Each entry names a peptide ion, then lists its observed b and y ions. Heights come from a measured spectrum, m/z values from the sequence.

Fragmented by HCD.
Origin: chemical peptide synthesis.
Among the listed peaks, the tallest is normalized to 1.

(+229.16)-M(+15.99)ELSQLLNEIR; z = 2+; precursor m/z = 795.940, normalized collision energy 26
175.119(0.44)[y(1)] 288.203(1.00)[y(2)]
377.206(0.22)[b(1)] 506.248(0.26)[b(2)]
531.289(0.10)[y(4)] 619.332(0.16)[b(3)]
644.373(0.10)[y(5)] 706.364(0.05)[b(4)]
757.457(0.11)[y(6)] 834.423(0.16)[b(5)]
885.515(0.07)[y(7)] 947.507(0.17)[b(6)]
972.547(0.23)[y(8)] 1060.591(0.14)[b(7)]
1085.631(0.28)[y(9)] 1174.634(0.08)[b(8)]
1214.674(0.23)[y(10)] 1303.677(0.44)[b(9)]

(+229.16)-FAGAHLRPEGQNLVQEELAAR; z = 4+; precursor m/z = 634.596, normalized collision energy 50
175.119(1.00)[y(1)] 246.156(0.19)[y(2)]
317.193(0.33)[y(3)] 328.198(0.03)[b(7)^3]
357.200(0.34)[b(5)^2] 377.239(0.40)[b(1)]
403.563(0.03)[b(9)^3] 413.742(0.06)[b(6)^2]
422.570(0.04)[b(10)^3] 430.277(0.47)[y(4)]
448.276(0.26)[b(2)] 465.256(0.03)[b(11)^3]
491.793(0.24)[b(7)^2] 503.270(0.02)[b(12)^3]
505.297(0.58)[b(3)] 540.319(0.07)[b(8)^2]
559.320(0.37)[y(5)] 576.334(0.91)[b(4)]
604.841(0.28)[b(9)^2] 633.351(0.35)[b(10)^2]
664.352(0.02)[y(12)^2] 688.362(0.34)[y(6)]
697.381(0.31)[b(11)^2] 713.393(0.36)[b(5)]
740.397(0.32)[b(18)^3] 754.402(0.41)[b(12)^2]
816.421(0.36)[y(7)] 826.477(0.16)[b(6)]
915.489(0.16)[y(8)] 982.578(0.02)[b(7)]
1053.550(0.04)[b(17)^2]

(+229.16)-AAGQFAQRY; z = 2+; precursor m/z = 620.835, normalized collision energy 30
182.081(0.31)[y(1)] 269.143(0.02)[y(4)^2]
301.207(0.60)[b(1)] 338.182(0.11)[y(2)]
372.244(0.36)[b(2)] 429.266(0.11)[b(3)]
466.241(0.06)[y(3)] 530.298(1.00)[b(8)^2]
537.278(0.08)[y(4)] 557.324(0.65)[b(4)]
684.346(0.08)[y(5)] 704.393(0.44)[b(5)]
775.430(0.42)[b(6)] 812.405(0.03)[y(6)]
869.426(0.14)[y(7)] 903.489(0.17)[b(7)]
940.464(0.23)[y(8)]

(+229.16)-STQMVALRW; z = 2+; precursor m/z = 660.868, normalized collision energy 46
205.097(0.04)[y(1)] 317.202(0.28)[b(1)]
361.198(0.07)[y(2)] 418.250(0.18)[b(2)]
474.282(0.04)[y(3)] 545.319(0.07)[y(4)]
546.308(1.00)[b(3)] 644.388(0.04)[y(5)]
677.349(0.82)[b(4)] 775.428(0.06)[y(6)]
776.417(0.37)[b(5)] 847.455(0.20)[b(6)]
903.487(0.03)[y(7)] 960.539(0.06)[b(7)]
1004.535(0.03)[y(8)]

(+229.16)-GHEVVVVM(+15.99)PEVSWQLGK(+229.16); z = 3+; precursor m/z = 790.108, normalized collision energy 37
277.150(0.17)[b(3)^2] 287.192(0.03)[b(1)]
326.684(0.63)[b(4)^2] 376.219(1.00)[b(5)^2]
376.276(0.24)[y(1)] 424.251(0.11)[b(2)]
425.753(0.60)[b(6)^2] 433.297(0.91)[y(2)]
475.287(0.19)[b(7)^2] 546.381(0.68)[y(3)]
548.805(0.18)[b(8)^2] 553.293(0.34)[b(3)]
636.861(0.01)[y(9)^2] 652.362(0.53)[b(4)]
661.852(0.03)[b(10)^2] 674.440(0.36)[y(4)]
751.430(0.65)[b(5)] 850.498(0.53)[b(6)]
860.519(0.20)[y(5)] 947.551(0.33)[y(6)]
949.567(0.41)[b(7)] 1046.620(0.10)[y(7)]
1096.602(0.20)[b(8)] 1175.662(0.02)[y(8)]
1272.715(0.18)[y(9)] 1322.698(0.01)[b(10)]
1421.766(0.02)[b(11)]

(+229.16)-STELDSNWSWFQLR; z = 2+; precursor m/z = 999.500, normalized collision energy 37
175.119(0.74)[y(1)] 288.203(0.15)[y(2)]
317.202(0.48)[b(1)] 416.262(0.15)[y(3)]
418.250(0.28)[b(2)] 547.292(0.81)[b(3)]
563.330(0.19)[y(4)] 660.377(0.26)[b(4)]
749.409(0.16)[y(5)] 775.404(1.00)[b(5)]
836.441(0.23)[y(6)] 862.436(0.18)[b(6)]
976.478(0.53)[b(7)] 1022.521(0.16)[y(7)]
1136.564(0.10)[y(8)] 1162.558(0.18)[b(8)]
1223.596(0.95)[y(9)] 1249.590(0.26)[b(9)]
1338.623(0.24)[y(10)] 1435.669(0.06)[b(10)]
1451.707(0.21)[y(11)] 1580.749(0.10)[y(12)]
1582.738(0.04)[b(11)] 1681.797(0.10)[y(13)]
1710.796(0.03)[b(12)] 1823.880(0.07)[b(13)]

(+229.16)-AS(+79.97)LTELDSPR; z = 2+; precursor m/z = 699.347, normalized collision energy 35
175.119(0.19)[y(1)] 272.172(0.17)[y(2)]
301.207(0.21)[b(1)] 359.204(1.00)[y(3)]
468.206(0.04)[b(2)] 474.231(0.04)[y(4)]
587.315(0.11)[y(5)] 716.357(0.03)[y(6)]
811.380(0.02)[b(5)] 817.405(0.05)[y(7)]
930.489(0.08)[y(8)] 1039.491(0.04)[b(7)]

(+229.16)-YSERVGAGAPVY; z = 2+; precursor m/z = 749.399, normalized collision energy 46
182.081(0.22)[y(1)] 281.150(0.26)[y(2)]
378.202(0.28)[y(3)] 393.234(0.91)[b(1)]
461.253(0.09)[b(6)^2] 480.266(0.67)[b(2)]
496.772(0.09)[b(7)^2] 525.282(0.39)[b(8)^2]
560.801(0.07)[b(9)^2] 609.308(1.00)[b(3)]
765.409(0.13)[b(4)] 889.489(0.11)[y(9)]
992.536(0.09)[b(7)] 1049.558(0.30)[b(8)]
1105.564(0.11)[y(11)] 1120.595(0.07)[b(9)]

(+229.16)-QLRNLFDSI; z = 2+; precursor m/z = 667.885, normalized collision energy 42
132.102(0.14)[y(1)] 219.134(0.18)[y(2)]
334.161(0.02)[y(3)] 358.229(0.42)[b(1)]
371.232(0.32)[b(4)^2] 427.774(0.14)[b(5)^2]
471.313(0.25)[b(2)] 501.308(0.13)[b(6)^2]
558.822(1.00)[b(7)^2] 602.338(0.07)[b(8)^2]
627.414(0.04)[b(3)] 741.457(0.05)[b(4)]
854.541(0.05)[b(5)] 864.457(0.05)[y(7)]
977.541(0.05)[y(8)] 1116.636(0.06)[b(7)]

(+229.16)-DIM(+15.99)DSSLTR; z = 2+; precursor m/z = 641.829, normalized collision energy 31
175.119(0.42)[y(1)] 276.167(0.03)[y(2)]
345.197(0.39)[b(1)] 389.251(0.03)[y(3)]
458.281(0.16)[b(2)] 476.283(0.06)[y(4)]
563.315(1.00)[y(5)] 605.317(0.03)[b(3)]
678.342(0.06)[y(6)] 720.344(0.19)[b(4)]
807.376(0.03)[b(5)] 894.408(0.06)[b(6)]
938.461(0.03)[y(8)] 1007.492(0.06)[b(7)]
1108.539(0.03)[b(8)]

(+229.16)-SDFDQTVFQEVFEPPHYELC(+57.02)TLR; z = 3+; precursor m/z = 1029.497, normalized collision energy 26
175.119(0.05)[y(1)] 389.251(0.02)[y(3)]
432.229(0.04)[b(2)] 546.269(0.11)[y(8)^2]
549.281(0.03)[y(4)] 579.298(0.03)[b(3)]
594.795(0.05)[y(9)^2] 643.322(1.00)[y(10)^2]
662.365(0.04)[y(5)] 694.325(0.09)[b(4)]
707.843(0.02)[y(11)^2] 781.377(0.08)[y(12)^2]
791.408(0.05)[y(6)] 822.383(0.05)[b(5)]
830.911(0.04)[y(13)^2] 923.431(0.12)[b(6)]
954.471(0.05)[y(7)] 959.462(0.02)[y(15)^2]
1022.499(0.52)[b(7)] 1032.996(0.02)[y(16)^2]
1091.530(0.04)[y(8)] 1169.568(0.13)[b(8)]
1188.583(0.08)[y(9)] 1285.636(0.43)[y(10)]
1297.626(0.04)[b(9)] 1414.678(0.07)[y(11)]
1426.669(0.04)[b(10)] 1525.737(0.04)[b(11)]
1561.747(0.07)[y(12)] 1660.815(0.02)[y(13)]
1672.806(0.02)[b(12)] 1801.848(0.05)[b(13)]

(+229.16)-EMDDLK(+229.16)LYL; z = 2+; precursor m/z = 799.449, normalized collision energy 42
295.165(0.03)[y(2)] 359.213(0.44)[b(1)]
490.253(0.11)[b(2)] 595.828(0.37)[b(6)^2]
605.280(0.39)[b(3)] 652.370(0.16)[b(7)^2]
720.307(1.00)[b(4)] 733.902(0.03)[b(8)^2]
765.507(0.15)[y(4)] 833.391(0.31)[b(5)]
878.591(0.12)[y(5)] 993.618(0.06)[y(6)]
1239.686(0.06)[y(8)]

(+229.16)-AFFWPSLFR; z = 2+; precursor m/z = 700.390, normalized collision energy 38
175.119(0.94)[y(1)] 301.207(0.84)[b(1)]
322.187(0.13)[y(2)] 435.271(0.07)[y(3)]
448.276(0.66)[b(2)] 522.303(0.04)[y(4)]
595.344(1.00)[b(3)] 619.356(0.50)[y(5)]
781.423(0.77)[b(4)] 805.436(0.25)[y(6)]
878.476(0.02)[b(5)] 952.504(0.25)[y(7)]
965.508(0.22)[b(6)] 1078.592(0.09)[b(7)]
1099.572(0.31)[y(8)]